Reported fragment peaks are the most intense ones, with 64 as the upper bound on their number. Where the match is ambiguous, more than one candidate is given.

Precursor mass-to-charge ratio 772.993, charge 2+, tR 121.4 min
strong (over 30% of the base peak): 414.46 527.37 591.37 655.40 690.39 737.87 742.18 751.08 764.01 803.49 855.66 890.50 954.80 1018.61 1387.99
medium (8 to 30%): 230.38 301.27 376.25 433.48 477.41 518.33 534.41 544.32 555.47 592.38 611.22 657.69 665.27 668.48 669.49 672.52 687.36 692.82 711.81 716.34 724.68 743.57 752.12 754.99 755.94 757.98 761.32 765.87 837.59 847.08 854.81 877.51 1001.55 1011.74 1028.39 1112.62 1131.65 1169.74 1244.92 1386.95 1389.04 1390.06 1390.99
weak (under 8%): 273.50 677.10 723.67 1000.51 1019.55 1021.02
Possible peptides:
- (tmt)-ALLQSLVGGTK(tmt) | high, 99%
PTMs: a TMT 6/10/11-plex tag on the N-terminus and a TMT 6/10/11-plex tag on K11 | Share of listed intensity explained: 62% | Bond coverage: 10 of 10 | Organism: Paratrimastix pyriformis | Measured neutral mass: 1543.971 Da | Peptide ends: one end was not made by the enzyme | Residues whose order the peaks leave open: none
Fragment ions:
m/z 591.37: y4
m/z 954.80: b7
m/z 764.01: p-H2O²⁺
m/z 890.50: y7
m/z 1018.61: y8
m/z 655.40: b4
m/z 690.39: y5
m/z 527.37: b3
m/z 414.46: b2
m/z 855.66: b6
m/z 803.49: y6
m/z 534.41: y3
m/z 1244.92: y10
m/z 837.59: b6-H2O
m/z 301.27: b1
m/z 376.25: y1
m/z 1131.65: y9
m/z 1011.74: b8
m/z 477.41: y2
m/z 1001.55: y8-NH3
m/z 1169.74: b10
m/z 592.38: y4 M+1
m/z 672.52: y5-H2O
m/z 1019.55: y8 M+1
m/z 1000.51: y8-H2O
m/z 273.50: a1

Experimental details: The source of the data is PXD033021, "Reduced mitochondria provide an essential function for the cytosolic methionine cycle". This one is from Paratrimastix pyriformis. Sample conditions: material: cells; tmt channels: differential centrifugation subcellular fractions (LOPIT). The digestion used trypsin. Peptides were fragmented with CID and the spectra were recorded on Orbitrap Fusion. Fragment m/z values are accurate only to about 0.5.